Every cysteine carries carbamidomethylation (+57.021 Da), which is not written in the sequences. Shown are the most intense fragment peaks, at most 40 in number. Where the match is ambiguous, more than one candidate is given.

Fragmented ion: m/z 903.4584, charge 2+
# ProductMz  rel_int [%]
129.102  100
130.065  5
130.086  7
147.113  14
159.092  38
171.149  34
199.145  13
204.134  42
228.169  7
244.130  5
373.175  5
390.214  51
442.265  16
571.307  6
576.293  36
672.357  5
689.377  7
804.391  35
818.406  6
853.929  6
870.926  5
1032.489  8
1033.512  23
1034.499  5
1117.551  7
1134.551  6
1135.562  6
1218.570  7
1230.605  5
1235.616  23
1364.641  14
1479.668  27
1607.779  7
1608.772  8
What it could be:
* VVKDETTSQELWWGK: secure, 99%
Elemental formula: C82H124N20O26; Calculated mass: 1804.8996 Da; Precursor mass error: +1.5 ppm; Bond coverage: 13 of 14; Source protein: phosphoenolpyruvate carboxykinase (ATP) (A0A3Q7JCG7); Position in protein: 182-196; Species: Solanum lycopersicum; Stretches of unproven order: S8-Q9
Peak identities: y1-H2O = 129.102; y1-NH3 = 130.086; y1 = 147.113; W immonium = 159.092; a2 = 171.149; b2 = 199.145; y2 = 204.134; int VK = 228.169; int KD = 244.130; int KDE = 373.175; y3 = 390.214; b4 = 442.265; b5 = 571.307; y4 = 576.293; b6 = 672.357; y5 = 689.377; y13^2 = 804.391; y6 = 818.406; y14^2 = 853.929; y8 = 1033.512; b10 = 1117.551; y9 = 1134.551; y9 isotope = 1135.562; y10-NH3 = 1218.570; b11 = 1230.605; y10 = 1235.616; y11 = 1364.641; y12 = 1479.668; y13 = 1607.779; y13 isotope = 1608.772

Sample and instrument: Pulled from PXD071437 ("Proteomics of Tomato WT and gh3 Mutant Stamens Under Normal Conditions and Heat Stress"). Derived from Solanum lycopersicum. Experimental condition: strain: Micro-Tom; material: stamens from 10 mm floral buds. Protease used: trypsin. Recorded on Q Exactive.